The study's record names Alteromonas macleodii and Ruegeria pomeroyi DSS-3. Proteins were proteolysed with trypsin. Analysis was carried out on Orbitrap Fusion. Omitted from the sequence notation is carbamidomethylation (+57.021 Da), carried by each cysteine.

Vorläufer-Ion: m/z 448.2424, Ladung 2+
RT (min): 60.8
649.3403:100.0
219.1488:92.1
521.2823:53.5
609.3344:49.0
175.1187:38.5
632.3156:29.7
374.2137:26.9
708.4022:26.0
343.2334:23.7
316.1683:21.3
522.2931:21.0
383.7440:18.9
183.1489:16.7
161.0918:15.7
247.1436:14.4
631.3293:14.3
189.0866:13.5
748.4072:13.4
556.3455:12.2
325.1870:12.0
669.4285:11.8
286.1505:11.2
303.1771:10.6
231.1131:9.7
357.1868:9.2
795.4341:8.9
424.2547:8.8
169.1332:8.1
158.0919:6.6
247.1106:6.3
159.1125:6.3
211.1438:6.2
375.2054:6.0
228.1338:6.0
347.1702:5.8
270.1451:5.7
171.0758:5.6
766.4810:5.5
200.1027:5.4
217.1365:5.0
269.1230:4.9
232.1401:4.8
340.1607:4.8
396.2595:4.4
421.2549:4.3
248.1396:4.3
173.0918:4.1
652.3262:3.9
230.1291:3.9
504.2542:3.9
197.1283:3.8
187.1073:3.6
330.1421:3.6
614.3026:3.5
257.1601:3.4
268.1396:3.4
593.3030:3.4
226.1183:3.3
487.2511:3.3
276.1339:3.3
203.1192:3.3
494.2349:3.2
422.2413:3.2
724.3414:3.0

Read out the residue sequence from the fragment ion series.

Since the precursor at m/z 448.2424 has charge 2+, its neutral mass is 894.470 Da.

y series, reading in from the C-terminus, initial value water plus a proton (19.018):
y1 175.1187: +156.1009 = R
y2 303.1771: +128.0584 = Q
y3 374.2137: +71.0366 = A
y4 521.2823: +147.0686 = F
y5 649.3403: +128.0580 = Q
y6 748.4072: +99.0669 = V
Delta (MH+ - last y): 147.07 = F

b series, read from the N-terminus, starting from a proton (1.007):
b2 247.1436: +246.1363 = possibly F + V (order not shown)
b3 375.2054: +128.0618 = Q
b5 593.3030: +218.0976 = possibly A + F (order not shown)
MH+ minus water minus the last b ion: 284.16 = possibly Q + R (order not shown)

Match: FVQFAQR, calculated mass 894.471 Da.

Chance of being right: 0.99
Fragment annotation: y(1) = 175.1187, y(2) = 303.1771, y(3) = 374.2137, y(4) = 521.2823, y(5) = 649.3403, y(6) = 748.4072, b(2) = 247.1436, b(3) = 375.2054, b(5) = 593.3030, y(1)-NH3 = 158.0919, y(2)-NH3 = 286.1505, y(5)-NH3 = 632.3156, b(4)-H2O = 504.2542, a(2) = 219.1488, internal AQ = 200.1027, internal VQ = 228.1338, internal QF-CO = 248.1396, internal QF = 276.1339, internal QFA = 347.1702